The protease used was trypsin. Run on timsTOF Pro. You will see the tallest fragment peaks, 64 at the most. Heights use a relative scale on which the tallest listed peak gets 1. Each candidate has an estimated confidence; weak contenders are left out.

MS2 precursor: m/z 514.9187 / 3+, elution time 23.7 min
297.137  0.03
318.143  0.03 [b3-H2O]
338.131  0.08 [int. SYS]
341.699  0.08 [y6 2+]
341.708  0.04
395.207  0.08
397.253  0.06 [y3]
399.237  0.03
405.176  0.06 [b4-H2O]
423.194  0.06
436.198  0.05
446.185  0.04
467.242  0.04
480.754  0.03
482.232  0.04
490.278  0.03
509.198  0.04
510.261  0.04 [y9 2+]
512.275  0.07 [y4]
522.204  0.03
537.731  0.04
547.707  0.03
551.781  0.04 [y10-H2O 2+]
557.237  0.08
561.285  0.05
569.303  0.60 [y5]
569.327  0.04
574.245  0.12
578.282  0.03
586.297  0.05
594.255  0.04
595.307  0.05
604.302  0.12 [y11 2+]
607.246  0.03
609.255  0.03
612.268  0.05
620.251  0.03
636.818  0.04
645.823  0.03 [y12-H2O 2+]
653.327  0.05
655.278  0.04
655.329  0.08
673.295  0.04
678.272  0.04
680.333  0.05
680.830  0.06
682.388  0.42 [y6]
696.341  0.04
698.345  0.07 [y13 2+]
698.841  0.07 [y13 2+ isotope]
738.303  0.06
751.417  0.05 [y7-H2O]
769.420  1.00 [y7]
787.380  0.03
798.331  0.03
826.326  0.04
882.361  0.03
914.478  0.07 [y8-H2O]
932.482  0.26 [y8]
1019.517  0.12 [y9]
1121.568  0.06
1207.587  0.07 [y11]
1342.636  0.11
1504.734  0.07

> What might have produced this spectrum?
FSTSTSYSLGDHLK
Confidence in the match: almost certain

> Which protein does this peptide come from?
Alpha-1-antiproteinase-like protein (antiprot1, A0A8C7PFG9, Oncorhynchus mykiss), residues 335 to 348.

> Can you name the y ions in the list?
y3, y4, y5, y6, y7, y8, y9, y11 and y13.

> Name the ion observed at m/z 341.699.
m/z 341.699, ion y6 2+, the last 6 residues (LGDHLK), charge 2+.

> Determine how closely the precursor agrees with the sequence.
Error in ppm: -1.2 (calculated m/z 514.9193).